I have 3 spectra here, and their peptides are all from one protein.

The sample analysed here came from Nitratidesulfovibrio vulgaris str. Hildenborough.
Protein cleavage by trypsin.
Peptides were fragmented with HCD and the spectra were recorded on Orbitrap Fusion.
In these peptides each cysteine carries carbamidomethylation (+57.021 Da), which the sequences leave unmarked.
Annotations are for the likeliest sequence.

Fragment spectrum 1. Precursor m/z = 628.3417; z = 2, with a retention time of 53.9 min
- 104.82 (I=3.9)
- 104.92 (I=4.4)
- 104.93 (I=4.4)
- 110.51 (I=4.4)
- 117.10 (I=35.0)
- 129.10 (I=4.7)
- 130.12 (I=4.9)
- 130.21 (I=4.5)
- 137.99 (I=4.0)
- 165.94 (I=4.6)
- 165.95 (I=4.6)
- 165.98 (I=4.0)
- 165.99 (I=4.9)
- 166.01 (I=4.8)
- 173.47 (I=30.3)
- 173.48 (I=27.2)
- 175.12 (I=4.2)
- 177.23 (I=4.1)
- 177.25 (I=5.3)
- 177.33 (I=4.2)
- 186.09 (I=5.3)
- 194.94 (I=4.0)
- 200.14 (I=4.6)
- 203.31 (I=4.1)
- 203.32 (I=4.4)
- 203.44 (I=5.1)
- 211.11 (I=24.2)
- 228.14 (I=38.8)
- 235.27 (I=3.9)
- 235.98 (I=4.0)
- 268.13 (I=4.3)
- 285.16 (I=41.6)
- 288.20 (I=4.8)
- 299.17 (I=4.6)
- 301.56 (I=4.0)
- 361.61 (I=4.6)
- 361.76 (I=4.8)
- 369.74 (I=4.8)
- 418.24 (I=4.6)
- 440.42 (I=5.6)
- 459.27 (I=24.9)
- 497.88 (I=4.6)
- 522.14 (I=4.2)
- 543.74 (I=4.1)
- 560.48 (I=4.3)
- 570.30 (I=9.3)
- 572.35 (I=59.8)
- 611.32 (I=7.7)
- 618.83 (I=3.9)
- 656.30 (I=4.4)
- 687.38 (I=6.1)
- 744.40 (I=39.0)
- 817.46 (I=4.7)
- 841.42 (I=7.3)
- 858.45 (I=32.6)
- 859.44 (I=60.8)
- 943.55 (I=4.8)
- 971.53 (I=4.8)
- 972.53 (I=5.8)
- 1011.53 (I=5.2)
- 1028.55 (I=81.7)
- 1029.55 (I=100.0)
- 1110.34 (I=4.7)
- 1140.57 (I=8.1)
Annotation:
175.12 → y1 +R
288.20 → y2 +L
459.27 → y4 +GN
572.35 → y5 +I
687.38 → y6 +D
744.40 → y7 +G
858.45 → y8 +N
971.53 → y9 +L
1028.55 → y10 +G
228.14 → b2 +VQ
285.16 → b3 +G
841.42 → y8-NH3
1011.53 → y10-NH3
570.30 → y11-NH3 2+
211.11 → b2-NH3
268.13 → b3-NH3
200.14 → a2
186.09 → internal QG
299.17 → internal QGL
Candidate: VQGLNGDIGNLR (99%)

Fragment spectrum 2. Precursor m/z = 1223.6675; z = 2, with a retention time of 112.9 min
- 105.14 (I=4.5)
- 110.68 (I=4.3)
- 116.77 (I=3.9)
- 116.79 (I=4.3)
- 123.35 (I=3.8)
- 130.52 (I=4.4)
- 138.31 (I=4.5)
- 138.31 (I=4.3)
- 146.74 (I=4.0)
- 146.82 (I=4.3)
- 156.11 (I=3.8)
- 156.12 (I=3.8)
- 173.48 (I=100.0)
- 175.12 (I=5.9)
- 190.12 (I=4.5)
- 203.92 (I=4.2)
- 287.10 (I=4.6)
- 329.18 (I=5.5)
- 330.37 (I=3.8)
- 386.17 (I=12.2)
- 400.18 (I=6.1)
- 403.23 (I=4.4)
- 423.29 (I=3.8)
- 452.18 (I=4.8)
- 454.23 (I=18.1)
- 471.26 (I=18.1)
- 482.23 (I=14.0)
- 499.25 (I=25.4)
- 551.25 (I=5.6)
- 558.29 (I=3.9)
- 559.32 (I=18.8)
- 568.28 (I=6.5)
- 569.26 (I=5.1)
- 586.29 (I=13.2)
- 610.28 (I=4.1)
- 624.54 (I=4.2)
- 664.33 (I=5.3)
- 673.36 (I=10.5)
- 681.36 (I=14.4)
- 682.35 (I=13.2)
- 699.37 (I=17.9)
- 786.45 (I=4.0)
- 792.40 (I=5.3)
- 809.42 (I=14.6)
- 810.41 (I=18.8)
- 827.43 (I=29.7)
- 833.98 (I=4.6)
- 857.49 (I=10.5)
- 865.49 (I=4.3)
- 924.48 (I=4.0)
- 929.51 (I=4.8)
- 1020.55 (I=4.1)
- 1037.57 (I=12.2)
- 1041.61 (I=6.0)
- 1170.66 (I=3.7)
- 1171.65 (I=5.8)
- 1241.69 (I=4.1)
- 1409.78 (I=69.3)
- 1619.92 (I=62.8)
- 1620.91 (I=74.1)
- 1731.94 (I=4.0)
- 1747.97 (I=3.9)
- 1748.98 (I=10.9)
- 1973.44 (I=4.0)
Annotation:
175.12 → y1 +R
403.23 → y3 +LD
559.32 → y5 +GV
673.36 → y6 +N
786.45 → y7 +I
857.49 → y8 +A
1041.61 → y10 +LA
1170.66 → y11 +E
1241.69 → y12 +A
1409.78 → y14 +PA
1619.92 → y16 +PI
1747.97 → y17 +Q
400.18 → b4
499.25 → b5 +V
586.29 → b6 +S
699.37 → b7 +L
827.43 → b8 +Q
924.48 → b9 +P
1037.57 → b10 +I
865.49 → y17-H2O 2+
482.23 → b5-NH3
568.28 → b6-H2O
569.26 → b6-NH3
681.36 → b7-H2O
682.35 → b7-NH3
809.42 → b8-H2O
810.41 → b8-NH3
1020.55 → b10-NH3
471.26 → a5
558.29 → a6
287.10 → internal GDN
329.18 → internal SLQ
386.17 → internal GDNV
1620.91 → y16 M+1
Candidate: LGDNVSLQPIPAAELAAINGVLDR (99%)

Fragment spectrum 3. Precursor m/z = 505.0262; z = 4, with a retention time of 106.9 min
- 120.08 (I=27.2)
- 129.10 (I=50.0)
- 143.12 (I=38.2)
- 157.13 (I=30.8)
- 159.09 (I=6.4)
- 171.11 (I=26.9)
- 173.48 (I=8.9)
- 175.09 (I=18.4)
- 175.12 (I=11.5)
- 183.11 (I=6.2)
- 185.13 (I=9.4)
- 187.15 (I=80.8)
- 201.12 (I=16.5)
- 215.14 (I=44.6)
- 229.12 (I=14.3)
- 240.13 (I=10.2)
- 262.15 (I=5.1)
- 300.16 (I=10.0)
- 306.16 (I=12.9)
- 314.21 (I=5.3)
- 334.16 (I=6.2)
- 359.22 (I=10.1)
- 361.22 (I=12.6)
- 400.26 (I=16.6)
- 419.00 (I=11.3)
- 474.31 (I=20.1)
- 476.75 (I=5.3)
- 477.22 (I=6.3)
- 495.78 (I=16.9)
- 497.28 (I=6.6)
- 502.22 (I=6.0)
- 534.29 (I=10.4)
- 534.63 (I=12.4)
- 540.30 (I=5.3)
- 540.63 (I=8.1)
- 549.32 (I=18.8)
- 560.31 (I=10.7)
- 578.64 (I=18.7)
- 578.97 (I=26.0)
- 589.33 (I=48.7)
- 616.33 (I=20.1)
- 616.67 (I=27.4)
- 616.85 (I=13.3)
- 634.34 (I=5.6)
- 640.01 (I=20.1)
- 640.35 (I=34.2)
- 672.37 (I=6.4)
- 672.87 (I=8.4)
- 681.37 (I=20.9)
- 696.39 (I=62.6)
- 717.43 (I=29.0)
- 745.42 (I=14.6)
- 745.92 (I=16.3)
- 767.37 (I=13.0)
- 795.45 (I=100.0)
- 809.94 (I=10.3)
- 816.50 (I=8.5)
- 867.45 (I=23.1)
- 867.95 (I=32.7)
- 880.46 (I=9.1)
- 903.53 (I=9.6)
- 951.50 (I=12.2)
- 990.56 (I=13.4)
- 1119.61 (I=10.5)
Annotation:
175.12 → y1 +R
262.15 → y2 +S
361.22 → y3 +V
474.31 → y4 +I
589.33 → y5 +D
717.43 → y6 +K
359.22 → y6 2+
816.50 → y7 +V
903.53 → y8 +S
990.56 → y9 +S
495.78 → y9 2+
1119.61 → y10 +E
560.31 → y10 2+
616.85 → y11 2+ +I
681.37 → y12 2+ +E
745.42 → y13 2+ +K
497.28 → y13 3+
809.94 → y14 2+ +E
540.30 → y14 3+
867.45 → y15 2+ +D
578.64 → y15 3+
616.33 → y16 3+ +I
640.01 → y17 3+ +A
171.11 → b2 +VA
672.37 → y12-H2O 2+
143.12 → a2
300.16 → internal AID
502.22 → internal DEKE
540.63 → y14 3+ M+1
578.97 → y15 3+ M+1
616.67 → y16 3+ M+1
640.35 → y17 3+ M+1
672.87 → y12-H2O 2+ M+1
745.92 → y13 2+ M+1
867.95 → y15 2+ M+1
Candidate: VAIDEKEIESSVKDIVSR (99%)

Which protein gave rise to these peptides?
Uncharacterized protein (DVU_0851, Q72DS8).

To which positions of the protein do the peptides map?
LGDNVSLQPIPAAELAAINGVLDR (83-106), VQGLNGDIGNLR (152-163), VAIDEKEIESSVKDIVSR (173-190).

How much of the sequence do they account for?
54 of 248 amino acid residues (22%).